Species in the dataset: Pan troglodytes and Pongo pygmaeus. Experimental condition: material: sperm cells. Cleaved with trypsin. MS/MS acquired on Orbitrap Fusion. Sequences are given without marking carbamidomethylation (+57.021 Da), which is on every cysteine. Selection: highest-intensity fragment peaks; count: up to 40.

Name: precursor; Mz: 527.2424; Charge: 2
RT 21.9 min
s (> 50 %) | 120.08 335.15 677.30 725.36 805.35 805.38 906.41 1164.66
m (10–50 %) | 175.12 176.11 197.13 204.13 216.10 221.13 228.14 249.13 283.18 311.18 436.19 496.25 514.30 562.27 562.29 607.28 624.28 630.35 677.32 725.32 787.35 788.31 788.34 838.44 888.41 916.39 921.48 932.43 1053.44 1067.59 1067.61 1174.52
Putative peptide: FTQDNLCR
Conf.: almost certain
Formula: C43H68N14O15S
Calculated monoisotopic mass: 1052.4709 Da
Precursor error: -0.6 ppm
Bond coverage: 6 of 7
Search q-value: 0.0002
Assignments:
175.12: y1
335.15: y2
562.27: y4
677.30: y5
805.35: y6
906.41: y7
249.13: b2
787.35: y6-H2O
888.41: y7-H2O
221.13: a2
120.08: imm(F)